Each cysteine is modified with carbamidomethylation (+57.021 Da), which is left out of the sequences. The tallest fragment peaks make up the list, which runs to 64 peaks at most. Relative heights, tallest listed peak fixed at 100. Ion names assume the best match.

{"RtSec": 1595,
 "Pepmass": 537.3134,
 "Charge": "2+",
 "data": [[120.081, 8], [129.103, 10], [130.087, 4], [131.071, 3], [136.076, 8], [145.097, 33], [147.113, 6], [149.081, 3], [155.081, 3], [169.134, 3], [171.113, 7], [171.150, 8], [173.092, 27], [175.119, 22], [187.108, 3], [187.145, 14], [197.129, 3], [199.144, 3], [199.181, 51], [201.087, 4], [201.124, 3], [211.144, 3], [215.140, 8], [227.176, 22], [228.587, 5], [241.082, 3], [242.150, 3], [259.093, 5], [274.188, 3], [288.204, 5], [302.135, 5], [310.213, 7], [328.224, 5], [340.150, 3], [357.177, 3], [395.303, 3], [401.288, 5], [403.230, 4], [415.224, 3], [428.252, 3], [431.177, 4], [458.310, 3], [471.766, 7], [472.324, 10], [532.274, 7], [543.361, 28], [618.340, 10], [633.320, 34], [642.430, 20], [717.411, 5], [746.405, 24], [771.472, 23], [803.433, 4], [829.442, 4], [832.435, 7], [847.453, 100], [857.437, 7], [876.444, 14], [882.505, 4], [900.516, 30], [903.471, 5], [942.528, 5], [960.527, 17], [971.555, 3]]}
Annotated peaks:
175.119	y1
187.145	internal LT-CO
197.129	internal LT-H2O
199.181	a2
215.140	internal LT
227.176	b2
310.213	b3-H2O
328.224	b3
403.230	y3
415.224	y7-H2O(2+)
471.766	y8-H2O(2+)
532.274	y4
633.320	y5
746.405	y6
829.442	y7-H2O
847.453	y7
942.528	y8-H2O
First choice: ILTLTEVER - secure
Molecular formula: C47H84N12O16
Explained intensity: 46%
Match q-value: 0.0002
Order not fixed by the main ion series: V7-E8

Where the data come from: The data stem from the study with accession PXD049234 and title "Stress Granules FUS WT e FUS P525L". This sample is of Homo sapiens origin. Sample conditions: material: stress granule immunoprecipitate; genotype: FUS P525L; treatment: anti-GFP pull-down (GFP-G3BP1); stress: sodium arsenite 0.5 mM. Protein cleavage by trypsin. How were the spectra acquired? On Orbitrap Exploris 480, using HCD.